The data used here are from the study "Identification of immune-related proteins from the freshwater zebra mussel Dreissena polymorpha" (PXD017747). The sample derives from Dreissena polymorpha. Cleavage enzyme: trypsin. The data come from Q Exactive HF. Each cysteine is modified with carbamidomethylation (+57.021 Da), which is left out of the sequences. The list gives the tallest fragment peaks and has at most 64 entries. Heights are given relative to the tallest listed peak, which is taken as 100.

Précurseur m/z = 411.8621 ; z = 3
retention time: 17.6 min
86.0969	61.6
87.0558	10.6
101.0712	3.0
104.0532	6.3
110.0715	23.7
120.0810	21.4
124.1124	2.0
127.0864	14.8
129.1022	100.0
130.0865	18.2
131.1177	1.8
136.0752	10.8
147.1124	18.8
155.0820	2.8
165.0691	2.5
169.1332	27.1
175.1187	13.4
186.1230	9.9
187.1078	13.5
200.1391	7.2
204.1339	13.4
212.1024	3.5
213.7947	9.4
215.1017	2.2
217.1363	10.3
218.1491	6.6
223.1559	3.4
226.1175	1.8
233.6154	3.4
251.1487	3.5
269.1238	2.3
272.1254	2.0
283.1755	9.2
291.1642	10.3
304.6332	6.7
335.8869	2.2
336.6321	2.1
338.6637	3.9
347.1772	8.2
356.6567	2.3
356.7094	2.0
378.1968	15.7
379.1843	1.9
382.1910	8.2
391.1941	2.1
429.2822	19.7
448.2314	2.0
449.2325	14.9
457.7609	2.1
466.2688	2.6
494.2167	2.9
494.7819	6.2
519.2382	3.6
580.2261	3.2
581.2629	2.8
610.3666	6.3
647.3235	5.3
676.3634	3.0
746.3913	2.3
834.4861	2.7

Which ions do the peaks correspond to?
147.1124 [y1 +K], 204.1339 [y2 +G], 291.1642 [y3 +S], 378.1968 [y4 +S], 449.2325 [y5 +A], 676.3634 [y7 +NI], 336.6321 [b5²⁺], 129.1022 [y1-H2O], 130.0865 [y1-NH3], 186.1230 [y2-H2O], 187.1078 [y2-NH3], 494.2167 [b4-CH4SO], 86.0969 [imm L/I], 87.0558 [imm N], 104.0532 [imm M], 110.0715 [imm H]

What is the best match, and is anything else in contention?
M[+15.9949]CLHNIASSGK (confidence 99%)

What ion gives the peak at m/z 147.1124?
m/z 147.1124 is identified as y1, representing the last residue (K), charge 1+.